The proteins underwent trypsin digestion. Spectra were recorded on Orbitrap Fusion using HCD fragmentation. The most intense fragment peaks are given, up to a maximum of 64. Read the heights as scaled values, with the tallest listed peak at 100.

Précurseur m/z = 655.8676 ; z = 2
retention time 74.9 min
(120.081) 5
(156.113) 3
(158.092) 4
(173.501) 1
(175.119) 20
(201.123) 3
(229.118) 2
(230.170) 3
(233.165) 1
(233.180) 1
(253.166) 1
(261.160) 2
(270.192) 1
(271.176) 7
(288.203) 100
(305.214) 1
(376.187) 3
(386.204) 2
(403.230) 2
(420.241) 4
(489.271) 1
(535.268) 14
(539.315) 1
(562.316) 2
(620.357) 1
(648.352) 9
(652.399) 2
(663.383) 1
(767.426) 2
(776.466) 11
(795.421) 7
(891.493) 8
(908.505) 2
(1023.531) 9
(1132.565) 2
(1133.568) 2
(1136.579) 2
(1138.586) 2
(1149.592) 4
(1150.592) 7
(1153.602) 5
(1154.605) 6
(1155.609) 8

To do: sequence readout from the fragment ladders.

Precursor neutral mass is 1309.721 Da (m/z 655.8676, charge state 2+).

In the y series, reading runs from the C-terminus and begins at water plus a proton (19.018):
y1 175.119: +156.101 = R
y2 288.203: +113.084 = L/I
y3 403.230: +115.027 = D
y5 663.383: +260.153 = a gap that may be F + L/I (this step gives no order)
y6 776.466: +113.083 = L/I
y7 891.493: +115.027 = D
Spacing between the final y ion and MH+: 419.23 = D with the terminal +304.21

b ladder from the N-terminus, baseline proton = 1.007:
b1 420.241: +419.234 = D with the terminal +304.21
b2 535.268: +115.027 = D
b3 648.352: +113.084 = L/I
b4 795.421: +147.069 = F
b5 908.505: +113.084 = L/I
b6 1023.531: +115.026 = D
From the final b ion to the full peptide (MH+, water subtracted): 269.19 = a gap that may be L/I + R (this step gives no order)

The matching peptide is (+304.21)-DDIFLDLR; 1309.720 Da is its calculated mass. The ladders do not distinguish L from I.

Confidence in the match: near certain
Peak assignments:
y1: 175.119
y2: 288.203
y3: 403.230
y5: 663.383
y6: 776.466
y7: 891.493
b1: 420.241
b2: 535.268
b3: 648.352
b4: 795.421
b5: 908.505
b6: 1023.531
y1-NH3: 158.092
y2-H2O: 270.192
y2-NH3: 271.176
y3-NH3: 386.204
a3: 620.357
a4: 767.426
int DI-CO: 201.123
int DI: 229.118
int IF-CO: 233.165
int IF: 261.160
int DIF: 376.187
int DIFL: 489.271
imm(F): 120.081
cleaved tag: 305.214